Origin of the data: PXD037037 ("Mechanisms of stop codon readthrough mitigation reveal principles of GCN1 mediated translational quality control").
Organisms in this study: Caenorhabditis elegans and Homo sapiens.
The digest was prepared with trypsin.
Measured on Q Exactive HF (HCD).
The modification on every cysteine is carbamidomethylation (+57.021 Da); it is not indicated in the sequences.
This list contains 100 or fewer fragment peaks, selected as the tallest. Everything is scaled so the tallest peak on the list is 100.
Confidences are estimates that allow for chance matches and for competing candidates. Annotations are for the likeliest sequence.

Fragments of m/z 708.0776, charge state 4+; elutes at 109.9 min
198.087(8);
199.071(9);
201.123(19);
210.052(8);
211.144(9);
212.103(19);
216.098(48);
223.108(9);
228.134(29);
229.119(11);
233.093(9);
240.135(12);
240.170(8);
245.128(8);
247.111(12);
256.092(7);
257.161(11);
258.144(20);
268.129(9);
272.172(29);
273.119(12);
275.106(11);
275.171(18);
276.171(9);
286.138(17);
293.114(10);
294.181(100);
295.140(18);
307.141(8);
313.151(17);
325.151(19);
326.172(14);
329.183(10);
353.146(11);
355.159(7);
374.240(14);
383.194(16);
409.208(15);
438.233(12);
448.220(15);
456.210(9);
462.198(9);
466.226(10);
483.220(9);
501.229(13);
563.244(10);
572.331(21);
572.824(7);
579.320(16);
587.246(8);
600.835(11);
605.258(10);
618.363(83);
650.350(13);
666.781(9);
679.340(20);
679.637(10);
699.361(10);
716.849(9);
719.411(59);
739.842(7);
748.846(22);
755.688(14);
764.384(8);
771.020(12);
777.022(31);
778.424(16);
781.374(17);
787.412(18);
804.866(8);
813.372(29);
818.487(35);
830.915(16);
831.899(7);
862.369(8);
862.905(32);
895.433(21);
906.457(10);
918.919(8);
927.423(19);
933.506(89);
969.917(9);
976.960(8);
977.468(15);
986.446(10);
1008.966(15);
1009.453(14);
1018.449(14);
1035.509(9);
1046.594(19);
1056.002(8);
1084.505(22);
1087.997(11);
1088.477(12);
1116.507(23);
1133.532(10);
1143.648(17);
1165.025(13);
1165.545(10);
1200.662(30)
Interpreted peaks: 212.103 internal-PGG, 258.144 a3, 268.129 b3-H2O, 276.171 y2-H2O, 286.138 b3, 294.181 y2, 295.140 internal-NTP-H2O, 313.151 internal-NTP, 329.183 internal-LNT, 409.208 y3, 483.220 b5-H2O, 501.229 b5, 579.320 y5, 605.258 internal-PGGTYE, 650.350 y6, 716.849 y13-CH4SO(2+), 739.842 y13-H2O(2+), 748.846 y13(2+), 777.022 y21(3+), 787.412 y7, 804.866 y14-NH3(2+), 813.372 b9, 862.905 y15(2+), 895.433 y16-CH4SO(2+), 918.919 y16-NH3(2+), 927.423 y16(2+), 976.960 y17-CH4SO(2+), 977.468 y17-CH4SO(2+) isotope, 1008.966 y17(2+), 1084.505 y20-CH4SO(2+), 1087.997 y19(2+), 1116.507 y20(2+), 1165.025 y21(2+)
Suggested sequence: GDLNTPGGTYEVESM(ox)GFRDHAGLDFK
Match probability: 99%
Other contenders: none close
Molecular formula: C122H181N33O43S
Precursor error: +3.6 ppm
Intensity explained: 36%
Bond coverage: 13 of 25
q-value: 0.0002
Protein: Putative phospholipase B-like 3 (Y54F10AM.8, Q9BL07)
Residues: 489-514
Organism: Caenorhabditis elegans
Residues the ladder does not order: G1-L3, N4-T5, G8-T9, V12-E13, S14-D19, G22-L23, F25-K26
Likely also present: TNGPIDVTPFVQK, 2+, precursor 708.38. Ions: 216.098 b2, 273.119 b3, 275.171 y2, 374.240 y3, 618.363 y5, 719.411 y6, 933.506 y8, 1200.662 y11